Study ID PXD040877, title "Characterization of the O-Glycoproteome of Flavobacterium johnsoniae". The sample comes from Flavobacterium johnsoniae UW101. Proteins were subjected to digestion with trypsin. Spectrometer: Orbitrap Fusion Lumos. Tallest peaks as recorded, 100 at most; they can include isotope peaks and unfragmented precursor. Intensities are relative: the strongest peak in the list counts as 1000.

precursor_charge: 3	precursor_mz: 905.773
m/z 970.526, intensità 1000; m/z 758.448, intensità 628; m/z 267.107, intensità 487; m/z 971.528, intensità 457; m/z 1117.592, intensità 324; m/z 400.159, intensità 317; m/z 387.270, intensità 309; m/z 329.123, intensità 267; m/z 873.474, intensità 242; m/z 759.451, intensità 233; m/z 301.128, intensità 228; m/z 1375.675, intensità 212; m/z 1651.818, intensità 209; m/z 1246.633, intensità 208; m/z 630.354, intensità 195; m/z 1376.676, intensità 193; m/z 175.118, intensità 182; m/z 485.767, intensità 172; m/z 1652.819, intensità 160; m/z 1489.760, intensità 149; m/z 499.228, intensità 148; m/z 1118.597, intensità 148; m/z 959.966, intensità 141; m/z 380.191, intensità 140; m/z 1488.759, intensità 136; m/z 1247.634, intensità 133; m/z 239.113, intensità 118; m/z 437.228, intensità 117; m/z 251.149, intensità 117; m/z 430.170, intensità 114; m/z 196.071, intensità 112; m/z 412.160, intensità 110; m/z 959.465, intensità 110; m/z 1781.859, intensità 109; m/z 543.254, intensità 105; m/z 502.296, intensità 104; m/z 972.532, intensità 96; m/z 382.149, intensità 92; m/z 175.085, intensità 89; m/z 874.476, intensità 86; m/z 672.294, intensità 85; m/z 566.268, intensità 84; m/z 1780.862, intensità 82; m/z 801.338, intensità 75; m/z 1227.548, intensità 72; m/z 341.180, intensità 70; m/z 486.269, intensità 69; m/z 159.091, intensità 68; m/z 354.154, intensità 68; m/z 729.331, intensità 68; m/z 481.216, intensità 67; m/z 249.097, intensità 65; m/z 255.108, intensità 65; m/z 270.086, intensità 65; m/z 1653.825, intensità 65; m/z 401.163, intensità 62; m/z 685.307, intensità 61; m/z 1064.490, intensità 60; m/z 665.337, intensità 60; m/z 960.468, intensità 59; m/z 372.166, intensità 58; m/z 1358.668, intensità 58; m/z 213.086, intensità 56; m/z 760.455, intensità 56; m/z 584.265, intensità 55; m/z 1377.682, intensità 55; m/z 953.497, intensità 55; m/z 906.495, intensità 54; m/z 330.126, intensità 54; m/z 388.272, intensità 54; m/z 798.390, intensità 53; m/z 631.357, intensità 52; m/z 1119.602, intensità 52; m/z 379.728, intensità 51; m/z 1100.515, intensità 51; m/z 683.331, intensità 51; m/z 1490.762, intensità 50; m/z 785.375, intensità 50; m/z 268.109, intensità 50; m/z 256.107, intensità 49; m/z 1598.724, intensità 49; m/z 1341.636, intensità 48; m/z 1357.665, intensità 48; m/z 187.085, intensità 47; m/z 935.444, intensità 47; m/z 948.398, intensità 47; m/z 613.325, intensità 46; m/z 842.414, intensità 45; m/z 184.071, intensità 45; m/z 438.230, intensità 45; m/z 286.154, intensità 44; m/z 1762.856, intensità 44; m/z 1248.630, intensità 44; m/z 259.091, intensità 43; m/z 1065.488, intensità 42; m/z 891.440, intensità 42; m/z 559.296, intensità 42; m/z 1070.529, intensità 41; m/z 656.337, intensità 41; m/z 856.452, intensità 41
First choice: [Formyl]-NWAVWLHEYLEEFPDKQDVLR (85%)
Calculated mass: 2714.3129 Da
Bond coverage: 18 of 20
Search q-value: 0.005
Taxon: Flavobacterium johnsoniae
Measured neutral mass: 2714.297 Da
Fragment matches: 175.118 y1, 387.270 y3, 502.296 y4, 630.354 y5, 758.448 y6, 379.728 y6++, 873.474 y7, 970.526 y8, 485.767 y8++, 1117.592 y9, 559.296 y9++, 1246.633 y10, 1375.675 y11, 1488.759 y12, 1651.818 y13, 1780.862 y14, 959.465 y15++, 329.123 b2, 400.159 b3, 499.228 b4, 685.307 b5, 798.390 b6, 935.444 b7, 1064.490 b8, 1227.548 b9, 1598.724 b12, 613.325 y5-NH3, 856.452 y7-NH3, 953.497 y8-NH3, 1357.665 y11-H2O, 1762.856 y14-H2O, 382.149 b3-H2O, 481.216 b4-H2O, 301.128 a2, 372.166 a3, 213.086 internal PD, 239.113 internal HE-CO, 249.097 internal HE-H2O, 251.149 internal LH, 259.091 internal EE, 267.107 internal HE, 286.154 internal VW, 341.180 internal PDK, 380.191 internal LHE, 412.160 internal HEY-H2O, 430.170 internal HEY, 437.228 internal WLH, 543.254 internal LHEY, 566.268 internal WLHE, 584.265 internal PDKQD, 683.331 internal PDKQDV, 159.091 immonium W, 268.109 internal HE isotope, 330.126 b2 isotope, 388.272 y3 isotope, 401.163 b3 isotope, 438.230 internal WLH isotope, 486.269 y8++ isotope, 631.357 y5 isotope, 759.451 y6 isotope, 760.455 y6 2nd isotope, 874.476 y7 isotope, 959.966 y15++ isotope, 960.468 y15++ 2nd isotope, 971.528 y8 isotope, 972.532 y8 2nd isotope, 1065.488 b8 isotope, 1118.597 y9 isotope, 1119.602 y9 2nd isotope, 1247.634 y10 isotope, 1248.630 y10 2nd isotope, 1358.668 y11-H2O isotope, 1376.676 y11 isotope, 1377.682 y11 2nd isotope, 1489.760 y12 isotope, 1490.762 y12 2nd isotope, 1652.819 y13 isotope, 1653.825 y13 2nd isotope, 1781.859 y14 isotope